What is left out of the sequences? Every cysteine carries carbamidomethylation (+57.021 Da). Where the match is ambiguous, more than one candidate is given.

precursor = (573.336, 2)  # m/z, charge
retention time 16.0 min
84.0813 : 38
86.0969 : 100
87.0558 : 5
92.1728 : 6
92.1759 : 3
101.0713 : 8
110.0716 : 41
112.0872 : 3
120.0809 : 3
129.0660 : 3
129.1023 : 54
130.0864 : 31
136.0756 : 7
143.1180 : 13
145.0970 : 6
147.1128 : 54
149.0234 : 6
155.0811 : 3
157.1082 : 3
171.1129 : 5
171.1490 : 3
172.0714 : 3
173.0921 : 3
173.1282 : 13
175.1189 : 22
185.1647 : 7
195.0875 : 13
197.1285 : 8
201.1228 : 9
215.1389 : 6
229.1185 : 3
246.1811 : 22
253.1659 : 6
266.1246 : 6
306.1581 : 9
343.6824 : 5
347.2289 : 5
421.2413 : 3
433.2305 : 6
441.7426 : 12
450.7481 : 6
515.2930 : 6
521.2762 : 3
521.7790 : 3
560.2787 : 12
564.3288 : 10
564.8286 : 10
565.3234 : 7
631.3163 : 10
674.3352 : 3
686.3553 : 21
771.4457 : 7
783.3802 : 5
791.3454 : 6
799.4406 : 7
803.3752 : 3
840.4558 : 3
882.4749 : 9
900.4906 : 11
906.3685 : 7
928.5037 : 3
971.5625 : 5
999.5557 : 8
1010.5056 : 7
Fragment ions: 86.0969 [imm L/I], 129.1023 [y1-H2O], 147.1128 [y1], 84.0813 [imm K-NH3], 130.0864 [y1-NH3], 246.1811 [y2], 686.3553 [b7], 173.1282 [internal SL-CO], 441.7426 [b9-H2O^2], 900.4906 [b9], 564.8286 [prec-H2O^2+i], 564.3288 [prec-H2O^2], 882.4749 [b9-H2O], 201.1228 [internal SL], 999.5557 [b10], 197.1285 [internal LT-H2O], 799.4406 [b8], 771.4457 [a8], 450.7481 [b9^2], 515.2930 [b5], 215.1389 [internal LT], 347.2289 [y3], 87.0558 [imm N], 343.6824 [b7^2], 971.5625 [a10], 172.0714 [internal GN], 112.0872 [imm R-NH3]
Leading candidate: RGSLTGNLTVK
Posterior probability: 99%
Modified residues: none
Molecular formula: C48H88N16O16
Monoisotopic mass: 1144.6564 Da
Backbone bonds with an ion: 5 of 10
Organism: Aliivibrio salmonicida
Order taken from the database: R1-T5, G6-N7
Likely co-fragmented peptide: GALDCAGVNDR, charge 2, m/z 574.26; its peaks: 129.0660 [b2], 175.1189 [y1], 560.2787 [y5], 631.3163 [y6], 791.3454 [y7], 906.3685 [y8]

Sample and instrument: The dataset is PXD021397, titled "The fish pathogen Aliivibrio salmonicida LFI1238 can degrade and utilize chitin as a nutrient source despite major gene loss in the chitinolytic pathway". The sample was taken from Aliivibrio salmonicida LFI1238. Sample conditions: strain: LFI1238; medium: minimal medium with 1% beta-chitin as sole carbon source; time: mid-exponential phase. Proteolytic enzyme: trypsin. MS instrument: Q Exactive | fragmentation: HCD.